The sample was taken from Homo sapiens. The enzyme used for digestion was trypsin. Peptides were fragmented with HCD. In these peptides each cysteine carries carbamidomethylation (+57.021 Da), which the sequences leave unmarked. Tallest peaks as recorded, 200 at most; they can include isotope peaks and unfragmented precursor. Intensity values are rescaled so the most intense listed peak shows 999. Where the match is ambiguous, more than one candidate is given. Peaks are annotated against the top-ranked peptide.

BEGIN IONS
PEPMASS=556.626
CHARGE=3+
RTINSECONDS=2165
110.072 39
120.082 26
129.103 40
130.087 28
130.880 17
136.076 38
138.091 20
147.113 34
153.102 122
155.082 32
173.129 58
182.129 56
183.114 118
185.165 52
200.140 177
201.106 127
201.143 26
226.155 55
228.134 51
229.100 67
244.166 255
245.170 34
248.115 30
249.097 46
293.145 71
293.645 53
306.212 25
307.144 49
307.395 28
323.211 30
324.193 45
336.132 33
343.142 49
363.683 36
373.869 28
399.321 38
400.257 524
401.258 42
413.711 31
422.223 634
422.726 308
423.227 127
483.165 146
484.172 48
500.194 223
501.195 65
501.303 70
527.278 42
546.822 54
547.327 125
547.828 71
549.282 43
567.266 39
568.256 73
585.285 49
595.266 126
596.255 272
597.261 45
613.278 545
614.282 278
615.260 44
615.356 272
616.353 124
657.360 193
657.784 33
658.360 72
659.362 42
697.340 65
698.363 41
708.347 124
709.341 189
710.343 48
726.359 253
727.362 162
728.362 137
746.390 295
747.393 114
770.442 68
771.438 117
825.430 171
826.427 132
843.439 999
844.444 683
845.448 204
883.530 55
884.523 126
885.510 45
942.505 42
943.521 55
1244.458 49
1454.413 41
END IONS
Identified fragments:
843.439  y8
844.444  y8 13C
422.223  y8^2
613.278  b5
400.257  y4
422.726  y8^2 13C
746.390  y7
614.282  b5 13C
596.255  b5-NH3
615.356  y6
726.359  b6
500.194  b4
845.448  y8 13C2
709.341  b6-NH3
825.430  b7
727.362  b6 13C
483.165  b4-NH3
728.362  b6 13C2
826.427  b7 13C
201.106  internal-PM-CO
423.227  y8^2 13C2
595.266  b5-H2O
708.347  b6-H2O
747.393  y7 13C
501.303  y5
229.100  internal-PM
501.195  b4 13C
307.144  b5^2
343.142  internal-PMN
585.285  a5
710.343  b6-NH3 13C
484.172  b4-NH3 13C
249.097  b2-NH3
597.261  b5-NH3 13C
549.282  b5-CH4SO
401.258  y4 13C
942.505  y9
698.363  a6
129.103  y1-H2O
110.072  imm(H)
363.683  b6^2
147.113  y1
336.132  b3-NH3
155.082  internal-PG
413.711  y8-NH3^2
248.115  b2-H2O
130.087  y1-NH3
Top candidate: QHSM(+15.99)ILVPMNTPGVK (confidence 99%)
Mods: oxidation on M4 | Formula: C72H122N20O21S2 | Calculated mass: 1666.8535 Da | Protein match: Acyl-CoA dehydrogenase family member 11 (ACAD11, Q709F0) | Order not fixed by the main ion series: Q1-M4, P12-V14